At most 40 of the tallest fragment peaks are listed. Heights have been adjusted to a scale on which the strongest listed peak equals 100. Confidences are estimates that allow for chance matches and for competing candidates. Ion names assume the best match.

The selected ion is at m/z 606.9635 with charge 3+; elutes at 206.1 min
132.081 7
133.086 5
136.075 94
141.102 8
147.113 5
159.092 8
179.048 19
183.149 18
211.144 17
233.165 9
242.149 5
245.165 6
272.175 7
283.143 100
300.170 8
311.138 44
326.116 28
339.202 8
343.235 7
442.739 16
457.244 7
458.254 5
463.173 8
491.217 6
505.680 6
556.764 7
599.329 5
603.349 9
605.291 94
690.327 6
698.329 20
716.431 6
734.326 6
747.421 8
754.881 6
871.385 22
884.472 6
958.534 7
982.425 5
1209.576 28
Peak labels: y1 +C[Carbamidomethyl] 179.05, y2 +F 326.12, y3 +H 463.17, y6 +GTL 734.33, y7 +H 871.39, y9^2+ +LQ 556.76, y10 +P 1209.58, y10^2+ 605.29, y11^2+ +W 698.33, y12^2+ +L 754.88, b2 +YF 311.14, y8-17 982.43, y8-18^2+ 491.22, a2 283.14, int. PL-28 183.15, int. PL 211.14, int. LQ 242.15, int. LW-28 272.18, int. LW 300.17, int. PLQ 339.20, Imm-Y 136.08, Imm-W 159.09
Best candidate: YFLWPLQHGTLHFC[Carbamidomethyl]
Confidence in the match: 99%
PTMs: carbamidomethylation on C14; Share of listed intensity explained: 81%; Backbone bonds with an ion: 9 of 13; Protein match: Ribosyldihydronicotinamide dehydrogenase [quinone] (NQO2, P16083); Protein positions: 167-180; Protein's organism: Homo sapiens

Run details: The origin of the sample is Homo sapiens. Sample conditions: strain: K562; treatment: none (nuclear proteome); extract: nuclear extract, FASP digest; method: label-free, UPS2 spike-in. The data were collected using HCD fragmentation.